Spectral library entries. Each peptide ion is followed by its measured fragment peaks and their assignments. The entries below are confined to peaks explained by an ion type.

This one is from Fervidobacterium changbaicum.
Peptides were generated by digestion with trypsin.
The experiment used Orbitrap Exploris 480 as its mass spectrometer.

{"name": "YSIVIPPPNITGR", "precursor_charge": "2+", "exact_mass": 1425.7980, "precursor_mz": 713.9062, "mass_to_charge": [136.076,175.119,183.150,185.165,201.123,211.144,213.159,251.103,300.192,346.176,364.187,377.715,426.240,435.261,445.244,463.255,657.368,834.447,851.472,964.557,1063.628], "i": [18,5,2,4,2,2,6,8,5,24,14,5,8,6,4,9,5,5,100,12,5], "ann": ["imm(Y)","y1","int. IP-CO","int. IV-CO","int. SI","int. IP","int. IV","b2","int. SIV","b3-H2O","b3","y7 2+","y8 2+","a4","b4-H2O","b4","y6","y8-NH3","y8","y9","y10"]}
Posterior probability: 99%